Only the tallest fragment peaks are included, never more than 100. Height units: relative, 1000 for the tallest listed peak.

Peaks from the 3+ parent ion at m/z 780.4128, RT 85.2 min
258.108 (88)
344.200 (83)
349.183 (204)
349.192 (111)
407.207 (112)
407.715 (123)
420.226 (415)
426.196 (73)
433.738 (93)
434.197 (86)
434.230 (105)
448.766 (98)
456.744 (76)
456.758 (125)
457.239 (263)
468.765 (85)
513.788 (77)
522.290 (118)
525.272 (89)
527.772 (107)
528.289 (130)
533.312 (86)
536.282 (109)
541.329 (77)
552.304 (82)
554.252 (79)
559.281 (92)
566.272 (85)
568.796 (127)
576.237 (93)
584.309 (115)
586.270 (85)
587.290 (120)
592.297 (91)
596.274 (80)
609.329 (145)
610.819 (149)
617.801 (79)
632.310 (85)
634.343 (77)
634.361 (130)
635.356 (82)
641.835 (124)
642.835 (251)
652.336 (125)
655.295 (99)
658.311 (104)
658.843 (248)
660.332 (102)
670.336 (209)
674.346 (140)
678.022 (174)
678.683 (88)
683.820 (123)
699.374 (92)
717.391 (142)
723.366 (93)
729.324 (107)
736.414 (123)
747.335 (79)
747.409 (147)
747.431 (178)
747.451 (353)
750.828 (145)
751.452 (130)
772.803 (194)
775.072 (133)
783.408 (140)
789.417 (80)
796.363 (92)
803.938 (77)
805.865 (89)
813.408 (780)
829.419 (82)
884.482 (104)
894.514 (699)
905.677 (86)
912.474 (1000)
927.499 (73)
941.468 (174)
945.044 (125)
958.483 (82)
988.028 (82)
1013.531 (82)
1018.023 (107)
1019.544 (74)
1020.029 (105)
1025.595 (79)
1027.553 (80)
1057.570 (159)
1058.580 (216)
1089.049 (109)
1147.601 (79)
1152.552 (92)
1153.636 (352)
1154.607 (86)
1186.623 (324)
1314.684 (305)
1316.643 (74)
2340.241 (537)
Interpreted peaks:
349.19	y3+
420.23	y4+
533.31	y5+
634.36	y6+
747.45	y7+
894.51	y8+
1057.57	y9+
1186.62	y10+
1314.68	y11+
457.24	b4+
699.37	b6+
813.41	b7+
407.21	b7++
912.47	b8+
456.74	b8++
1153.64	b10+
641.84	b11++
723.37	b12++
568.80	b10-NH3++
884.48	a8+
525.27	YFLT internal
Sequences that fit:
1. KNDVELNVLQEYFLTIAMAK (firm, 99%)
Molecular formula: C106H171N25O32S
Calculated mass: 2338.2243 Da
Error: -3.3 ppm
Intensity explained: 38%
Observed mass: 2338.217 Da
Order not fixed by the main ion series: K1-V4, E5-L6, M18-K20

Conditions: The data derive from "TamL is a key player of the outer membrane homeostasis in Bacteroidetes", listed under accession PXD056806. Sample species: Flavobacterium johnsoniae. Sample details: medium: CYE medium. Enzyme: trypsin. The instrument was timsTOF Pro.